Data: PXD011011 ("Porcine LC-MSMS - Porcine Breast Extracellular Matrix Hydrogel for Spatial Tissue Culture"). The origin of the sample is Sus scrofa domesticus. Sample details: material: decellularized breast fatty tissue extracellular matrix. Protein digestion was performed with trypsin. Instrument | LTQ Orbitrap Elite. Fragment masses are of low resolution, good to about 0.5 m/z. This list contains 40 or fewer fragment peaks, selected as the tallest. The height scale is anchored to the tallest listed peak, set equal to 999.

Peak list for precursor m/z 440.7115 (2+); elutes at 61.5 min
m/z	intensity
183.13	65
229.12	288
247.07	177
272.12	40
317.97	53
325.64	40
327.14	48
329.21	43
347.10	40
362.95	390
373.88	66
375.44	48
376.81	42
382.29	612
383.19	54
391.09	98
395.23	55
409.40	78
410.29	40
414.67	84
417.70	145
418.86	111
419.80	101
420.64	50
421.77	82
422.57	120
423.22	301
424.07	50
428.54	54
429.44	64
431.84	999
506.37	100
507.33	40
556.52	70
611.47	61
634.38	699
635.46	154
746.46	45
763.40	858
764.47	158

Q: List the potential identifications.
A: RDSFQEV (90%)

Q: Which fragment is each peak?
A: y2 (247.07), y3 (375.44), b2 (272.12), b4 (506.37), b5 (634.38), b6 (763.40), b6++ (382.29), y2-H2O (229.12), b6-NH3 (746.46), precursor-H2O++ (431.84), b4 isotope (507.33), b5 isotope (635.46), b6 isotope (764.47)

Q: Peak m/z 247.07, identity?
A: m/z 247.07 = y2; the last 2 residues (EV), charge 1+.

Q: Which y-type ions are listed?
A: y2 and y3.

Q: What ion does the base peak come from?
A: The ion precursor-H2O++ gives the peak at m/z 431.84; it corresponds to the whole peptide after loss of water.